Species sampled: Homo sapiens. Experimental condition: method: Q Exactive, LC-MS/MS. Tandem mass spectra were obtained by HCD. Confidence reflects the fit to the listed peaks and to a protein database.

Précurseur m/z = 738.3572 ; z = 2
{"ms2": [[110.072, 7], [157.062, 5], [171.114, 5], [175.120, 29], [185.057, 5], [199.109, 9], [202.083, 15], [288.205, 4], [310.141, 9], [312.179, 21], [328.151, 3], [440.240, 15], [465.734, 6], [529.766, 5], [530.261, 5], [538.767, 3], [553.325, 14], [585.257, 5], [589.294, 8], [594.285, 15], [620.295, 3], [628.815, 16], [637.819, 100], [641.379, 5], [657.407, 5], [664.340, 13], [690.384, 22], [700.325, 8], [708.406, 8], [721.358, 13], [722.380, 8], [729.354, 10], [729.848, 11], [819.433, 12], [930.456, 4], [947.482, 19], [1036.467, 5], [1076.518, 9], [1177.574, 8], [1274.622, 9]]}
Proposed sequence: SNPTEQEHLQHR (0.99)
Modified residues: none; Elemental formula: C60H94N22O22; Monoisotopic mass: 1474.6913 Da; Intensity explained: 82%; Backbone bonds with an ion: 10 of 11; Order not fixed by the main ion series: S1-N2
Peak identities:
175.120,y1
312.179,y2
440.240,y3
553.325,y4
690.384,y5
819.433,y6
947.482,y7
1076.518,y8
538.767,y8++
1177.574,y9
589.294,y9++
1274.622,y10
637.819,y10++
202.083,b2
1036.467,b9
930.456,y7-NH3
465.734,y7-NH3++
529.766,y8-H2O++
530.261,y8-NH3++
628.815,y10-H2O++
185.057,b2-NH3
729.354,p-H2O++
729.848,p-NH3++
171.114,int PT-CO
199.109,int PT
310.141,int PTE-H2O
328.151,int PTE
585.257,int PTEQE
110.072,immonium H